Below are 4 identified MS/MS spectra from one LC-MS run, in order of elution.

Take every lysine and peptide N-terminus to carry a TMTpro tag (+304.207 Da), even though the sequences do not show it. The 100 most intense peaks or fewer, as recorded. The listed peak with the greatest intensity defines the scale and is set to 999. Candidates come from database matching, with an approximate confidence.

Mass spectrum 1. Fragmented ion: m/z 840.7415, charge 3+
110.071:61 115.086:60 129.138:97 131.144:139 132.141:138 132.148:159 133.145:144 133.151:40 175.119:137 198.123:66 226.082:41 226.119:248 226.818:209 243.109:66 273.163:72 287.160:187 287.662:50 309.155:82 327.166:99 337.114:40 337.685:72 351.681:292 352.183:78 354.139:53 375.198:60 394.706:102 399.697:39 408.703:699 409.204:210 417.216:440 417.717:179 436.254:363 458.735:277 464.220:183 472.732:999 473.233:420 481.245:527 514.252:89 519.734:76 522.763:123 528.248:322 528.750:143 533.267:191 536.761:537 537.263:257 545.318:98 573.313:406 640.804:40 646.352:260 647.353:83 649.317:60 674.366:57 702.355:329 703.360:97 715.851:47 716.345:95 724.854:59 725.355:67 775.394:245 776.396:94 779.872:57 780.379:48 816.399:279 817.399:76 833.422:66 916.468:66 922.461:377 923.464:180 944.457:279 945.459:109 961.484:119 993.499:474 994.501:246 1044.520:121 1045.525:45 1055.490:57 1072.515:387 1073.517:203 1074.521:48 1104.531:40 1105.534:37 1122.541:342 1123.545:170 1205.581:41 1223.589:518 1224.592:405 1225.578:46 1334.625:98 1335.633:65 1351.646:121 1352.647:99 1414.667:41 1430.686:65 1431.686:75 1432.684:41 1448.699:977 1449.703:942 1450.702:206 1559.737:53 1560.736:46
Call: MHENQQPQTEAFELSAAER
Match probability: 0.99
Other contenders: -
Theoretical neutral mass: 2519.2035 Da
Precursor mass error: -0.3 ppm
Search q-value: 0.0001
Peak annotations: y1 at 175.119, y3 at 375.198, y5 at 533.267, y6 at 646.352, y7 at 775.394, y8 at 922.461, y9 at 993.499, y10 at 1122.541, y11 at 1223.589, y12 at 1351.646, y13 at 1448.699, y13++ at 724.854, b1 at 436.254, b2 at 573.313, b2++ at 287.160, b3 at 702.355, b3++ at 351.681, b4 at 816.399, b4++ at 408.703, b5 at 944.457, b5++ at 472.732, b6 at 1072.515, b6++ at 536.761, b8++ at 649.317, y10-H2O at 1104.531, y11-H2O at 1205.581, y12-NH3 at 1334.625, y13-H2O at 1430.686, y13-NH3 at 1431.686, y13-H2O++ at 715.851, y13-NH3++ at 716.345, y14-NH3 at 1559.737, y14-H2O++ at 779.872, b4-H2O++ at 399.697, b5-NH3++ at 464.220, b6-NH3 at 1055.490, b6-NH3++ at 528.248, b8-NH3++ at 640.804, a2 at 545.318, a3 at 674.366, a5 at 916.468, a6 at 1044.520, internal QP-CO at 198.123, internal QP at 226.119, internal NQ at 243.109, internal PQT-H2O at 309.155, internal PQT at 327.166, imm(H) at 110.071, tag reporter at 129.138, tag reporter at 131.144, tag reporter at 132.141, tag reporter at 132.148, tag reporter at 133.145, tag reporter at 133.151, b2++ 13C at 287.662, b3++ 13C at 352.183, b4++ 13C at 409.204, b5++ 13C at 473.233, b6-NH3++ 13C at 528.750, b6++ 13C at 537.263, y6 13C at 647.353, b3 13C at 703.360, y13++ 13C at 725.355, y7 13C at 776.396, y14-H2O++ 13C at 780.379, b4 13C at 817.399, y8 13C at 923.464, b5 13C at 945.459, y9 13C at 994.501, a6 13C at 1045.525, b6 13C at 1073.517, b6 13C2 at 1074.521, y10-H2O 13C at 1105.534, y10 13C at 1123.545, y11 13C at 1224.592, y12-NH3 13C at 1335.633, y12 13C at 1352.647, y13-NH3 13C at 1432.684, y13 13C at 1449.703, y13 13C2 at 1450.702, y14-NH3 13C at 1560.736

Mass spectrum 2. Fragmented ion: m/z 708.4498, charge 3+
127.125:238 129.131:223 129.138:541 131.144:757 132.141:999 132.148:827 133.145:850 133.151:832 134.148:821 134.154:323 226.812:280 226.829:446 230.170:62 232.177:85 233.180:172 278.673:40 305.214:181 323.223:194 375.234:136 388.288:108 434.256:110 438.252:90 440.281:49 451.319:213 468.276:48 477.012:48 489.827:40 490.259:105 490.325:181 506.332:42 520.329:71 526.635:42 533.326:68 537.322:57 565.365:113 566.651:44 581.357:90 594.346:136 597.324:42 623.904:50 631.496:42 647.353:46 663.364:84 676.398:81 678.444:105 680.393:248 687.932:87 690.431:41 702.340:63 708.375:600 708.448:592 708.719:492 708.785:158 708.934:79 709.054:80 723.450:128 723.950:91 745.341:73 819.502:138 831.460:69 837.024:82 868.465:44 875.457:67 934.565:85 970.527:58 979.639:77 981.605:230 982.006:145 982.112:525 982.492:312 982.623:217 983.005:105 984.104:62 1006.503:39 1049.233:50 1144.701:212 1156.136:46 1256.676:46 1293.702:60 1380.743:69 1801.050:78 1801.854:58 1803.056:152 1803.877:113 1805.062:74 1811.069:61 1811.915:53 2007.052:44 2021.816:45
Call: ELKPLGQALNK
Match probability: 0.99
Other contenders: -
Theoretical neutral mass: 2122.3296 Da
Precursor mass error: -0.9 ppm
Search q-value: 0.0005
Peak annotations: y1 at 451.319, y2 at 565.365, y3 at 678.444, y6 at 934.565, y8 at 1144.701, b1 at 434.256, b3 at 979.639, b3++ at 490.325, b6++ at 623.904, b7++ at 687.932, b8++ at 723.450, b10++ at 837.024, precursor+++ at 708.448, cleaved tag at 305.214, tag reporter at 127.125, tag reporter at 129.131, tag reporter at 129.138, tag reporter at 131.144, tag reporter at 132.141, tag reporter at 132.148, tag reporter at 133.145, tag reporter at 133.151, tag reporter at 134.148, tag reporter at 134.154, precursor+++ 13C at 708.785, b8++ 13C at 723.950

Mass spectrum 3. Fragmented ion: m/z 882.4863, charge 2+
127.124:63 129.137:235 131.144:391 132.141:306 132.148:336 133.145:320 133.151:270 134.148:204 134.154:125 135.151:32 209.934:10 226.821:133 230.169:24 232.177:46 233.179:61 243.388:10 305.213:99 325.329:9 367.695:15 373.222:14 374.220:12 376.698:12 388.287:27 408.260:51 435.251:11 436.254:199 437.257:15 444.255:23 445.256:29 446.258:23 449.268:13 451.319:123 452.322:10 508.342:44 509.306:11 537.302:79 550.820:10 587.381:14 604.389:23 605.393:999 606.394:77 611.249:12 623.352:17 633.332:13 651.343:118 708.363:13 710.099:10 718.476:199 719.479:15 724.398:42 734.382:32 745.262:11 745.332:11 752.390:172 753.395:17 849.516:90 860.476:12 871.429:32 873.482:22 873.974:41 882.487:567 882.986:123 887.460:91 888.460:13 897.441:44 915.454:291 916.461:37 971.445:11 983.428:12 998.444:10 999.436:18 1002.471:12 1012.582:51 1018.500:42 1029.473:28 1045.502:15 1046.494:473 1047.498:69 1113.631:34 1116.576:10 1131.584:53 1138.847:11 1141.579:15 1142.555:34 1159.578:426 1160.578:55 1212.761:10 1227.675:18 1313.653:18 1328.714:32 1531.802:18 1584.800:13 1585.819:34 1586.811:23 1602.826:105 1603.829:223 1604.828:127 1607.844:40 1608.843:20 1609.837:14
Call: MTNTYMLPGK
Match probability: 0.99
Other contenders: -
Theoretical neutral mass: 1762.9607 Da
Precursor mass error: -1.5 ppm
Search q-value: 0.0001
Peak annotations: y1 at 451.319, y2 at 508.342, y3 at 605.393, y4 at 718.476, y5 at 849.516, y6 at 1012.582, y7 at 1113.631, y8 at 1227.675, y9 at 1328.714, b1 at 436.254, b2 at 537.302, b3 at 651.343, b4 at 752.390, b5 at 915.454, b6 at 1046.494, b7 at 1159.578, b9 at 1313.653, y3-H2O at 587.381, b3-H2O at 633.332, b4-H2O at 734.382, b5-H2O at 897.441, b6-NH3 at 1029.473, b7-NH3 at 1142.555, a1 at 408.260, a2 at 509.306, a3 at 623.352, a4 at 724.398, a5 at 887.460, a6 at 1018.500, a7 at 1131.584, precursor-H2O++ at 873.482, precursor-NH3++ at 873.974, precursor++ at 882.487, cleaved tag at 305.213, tag reporter at 127.124, tag reporter at 129.137, tag reporter at 131.144, tag reporter at 132.141, tag reporter at 132.148, tag reporter at 133.145, tag reporter at 133.151, tag reporter at 134.148, tag reporter at 134.154, tag reporter at 135.151, b1 13C at 437.257, y1 13C at 452.322, y3 13C at 606.394, y4 13C at 719.479, b4 13C at 753.395, precursor++ 13C at 882.986, a5 13C at 888.460, b5 13C at 916.461, b6 13C at 1047.498, b7 13C at 1160.578

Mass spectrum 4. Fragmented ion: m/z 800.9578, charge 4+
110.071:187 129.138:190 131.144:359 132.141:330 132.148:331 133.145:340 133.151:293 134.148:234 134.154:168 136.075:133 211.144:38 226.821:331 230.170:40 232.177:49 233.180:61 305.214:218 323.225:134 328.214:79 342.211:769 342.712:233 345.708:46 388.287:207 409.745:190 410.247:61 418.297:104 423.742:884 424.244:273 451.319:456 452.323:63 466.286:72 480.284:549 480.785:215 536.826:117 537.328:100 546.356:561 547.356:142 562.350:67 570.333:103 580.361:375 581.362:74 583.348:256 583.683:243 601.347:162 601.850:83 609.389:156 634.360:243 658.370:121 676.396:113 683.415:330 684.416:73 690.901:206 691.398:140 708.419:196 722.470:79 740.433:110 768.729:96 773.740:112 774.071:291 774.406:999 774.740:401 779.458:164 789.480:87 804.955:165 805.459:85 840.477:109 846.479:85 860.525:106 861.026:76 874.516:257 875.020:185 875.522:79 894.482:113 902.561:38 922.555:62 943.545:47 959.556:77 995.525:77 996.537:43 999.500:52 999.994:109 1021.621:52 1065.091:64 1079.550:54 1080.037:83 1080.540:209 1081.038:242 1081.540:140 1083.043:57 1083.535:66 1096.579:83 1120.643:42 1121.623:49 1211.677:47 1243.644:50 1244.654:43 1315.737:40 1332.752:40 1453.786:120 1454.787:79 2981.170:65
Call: LQHYLIENKPLFTTDAQEK
Match probability: 0.99
Other contenders: -
Theoretical neutral mass: 3199.8063 Da
Precursor mass error: -1.3 ppm
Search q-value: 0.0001
Peak annotations: y1 at 451.319, y2 at 580.361, y3 at 708.419, y4 at 779.458, y5 at 894.482, y6 at 995.525, y7 at 1096.579, y8 at 1243.644, y10 at 1453.786, y11++ at 943.545, y13++ at 1065.091, y14++ at 1121.623, b1 at 418.297, b2 at 546.356, b3 at 683.415, b3++ at 342.211, b4 at 846.479, b4++ at 423.742, b5 at 959.556, b5++ at 480.284, b6++ at 536.826, b7++ at 601.347, b8 at 1315.737, b8++ at 658.370, b9++ at 874.516, b9+++ at 583.348, b15++ at 1211.677, y2-H2O at 562.350, y3-H2O++ at 345.708, y7-NH3 at 1079.550, internal PL at 211.144, internal ENK at 676.396, internal IENK at 789.480, imm(H) at 110.071, imm(Y) at 136.075, cleaved tag at 305.214, tag reporter at 129.138, tag reporter at 131.144, tag reporter at 132.141, tag reporter at 132.148, tag reporter at 133.145, tag reporter at 133.151, tag reporter at 134.148, tag reporter at 134.154, b3++ 13C at 342.712, b4++ 13C at 424.244, y1 13C at 452.323, b5++ 13C at 480.785, b6++ 13C at 537.328, b2 13C at 547.356, y2 13C at 581.362, b9+++ 13C at 583.683, b7++ 13C at 601.850, b3 13C at 684.416, b9++ 13C at 875.020, b9++ 13C2 at 875.522, y6 13C at 996.537, y8 13C at 1244.654, y10 13C at 1454.787

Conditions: Proteolysis: trypsin. Measured on Orbitrap Fusion Lumos.